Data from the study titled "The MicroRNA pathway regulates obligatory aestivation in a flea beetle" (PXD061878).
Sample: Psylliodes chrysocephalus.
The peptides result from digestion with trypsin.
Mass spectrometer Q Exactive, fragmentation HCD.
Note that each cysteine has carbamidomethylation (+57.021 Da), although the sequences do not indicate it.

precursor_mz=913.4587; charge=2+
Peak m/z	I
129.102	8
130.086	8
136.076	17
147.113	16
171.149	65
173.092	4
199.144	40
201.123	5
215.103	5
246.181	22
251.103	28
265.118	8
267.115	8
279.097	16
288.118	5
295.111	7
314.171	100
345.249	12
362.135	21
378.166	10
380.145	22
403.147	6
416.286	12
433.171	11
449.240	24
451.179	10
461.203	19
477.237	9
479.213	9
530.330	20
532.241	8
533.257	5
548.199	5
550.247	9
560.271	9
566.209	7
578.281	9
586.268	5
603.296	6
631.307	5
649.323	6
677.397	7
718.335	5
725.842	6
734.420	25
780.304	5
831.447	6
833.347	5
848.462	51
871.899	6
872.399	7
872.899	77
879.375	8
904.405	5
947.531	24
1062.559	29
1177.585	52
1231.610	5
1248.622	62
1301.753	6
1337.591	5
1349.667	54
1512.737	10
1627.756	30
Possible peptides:
1) VVDYTADDVNGFNAVVK [90%]
PTMs: none
Elemental formula: C81H124N20O28
Monoisotopic mass: 1824.8894 Da
Precursor mass error: +7.4 ppm
Intensity explained: 79%
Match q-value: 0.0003
Protein's organism: Psylliodes chrysocephalus
Residues whose order the peaks leave open: none
Peak annotations: 129.102 (y1-18), 130.086 (y1-17), 136.076 (immonium Y), 147.113 (y1), 171.149 (a2), 173.092 (int(TA)), 199.144 (b2), 215.103 (int(VD)), 246.181 (y2), 251.103 (int(DY-28)), 265.118 (int(YT)), 279.097 (int(DY)), 288.118 (int(TAD)), 314.171 (b3), 345.249 (y3), 362.135 (int(DYT-18)), 378.166 (int(VDY)), 380.145 (int(DYT)), 403.147 (int(TADD)), 416.286 (y4), 449.240 (a4), 451.179 (int(DYTA)), 477.237 (b4), 479.213 (int(VDYT)), 530.330 (y5), 560.271 (b5-18), 578.281 (b5), 631.307 (b6-18), 649.323 (b6), 677.397 (y6), 734.420 (y7), 848.462 (y8), 879.375 (b8), 947.531 (y9), 1062.559 (y10), 1177.585 (y11), 1248.622 (y12), 1349.667 (y13), 1512.737 (y14), 1627.756 (y15)